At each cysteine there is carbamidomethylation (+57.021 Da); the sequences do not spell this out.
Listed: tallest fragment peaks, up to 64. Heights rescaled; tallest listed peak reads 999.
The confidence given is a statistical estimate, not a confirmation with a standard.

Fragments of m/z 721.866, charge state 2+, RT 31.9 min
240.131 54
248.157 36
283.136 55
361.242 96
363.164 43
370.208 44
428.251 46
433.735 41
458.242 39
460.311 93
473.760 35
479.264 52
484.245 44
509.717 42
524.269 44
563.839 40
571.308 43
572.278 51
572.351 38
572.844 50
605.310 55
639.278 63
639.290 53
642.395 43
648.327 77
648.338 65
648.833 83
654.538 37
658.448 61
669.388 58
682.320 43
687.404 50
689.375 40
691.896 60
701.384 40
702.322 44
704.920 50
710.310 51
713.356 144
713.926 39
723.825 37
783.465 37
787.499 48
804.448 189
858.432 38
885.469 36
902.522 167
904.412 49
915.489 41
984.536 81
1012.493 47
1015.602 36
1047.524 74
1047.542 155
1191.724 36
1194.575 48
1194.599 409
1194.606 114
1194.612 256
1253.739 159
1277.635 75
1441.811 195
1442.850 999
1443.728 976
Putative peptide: FTFNEAKEEISK [confident, 99%]
PTMs: none | Calculated mass: 1441.7089 Da | Explained intensity: 22% | Backbone bonds with an ion: 6 of 11 | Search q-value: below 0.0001 | Organism: Chryseobacterium nematophagum | Measured neutral mass: 1441.717 Da
Marked peaks: 1194.599 -> y10 | 804.448 -> y7 | 713.356 -> precursor-NH3++ | 648.833 -> y11++ M+1 | 648.327 -> y11++ | 1277.635 -> y11-H2O | 1047.524 -> y9 | 639.278 -> b5 | 605.310 -> y5 | 710.310 -> b6 | 524.269 -> y9++ | 682.320 -> a6 | 915.489 -> y8-H2O | 458.242 -> y8-H2O++

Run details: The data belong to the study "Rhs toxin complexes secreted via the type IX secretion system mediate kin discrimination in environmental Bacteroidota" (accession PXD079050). This one is from Chryseobacterium nematophagum. Sample details: material: culture supernatant (secreted proteins); time: overnight culture; extract: TCA precipitation. Proteolytic enzyme: trypsin. Spectra were acquired on timsTOF HT.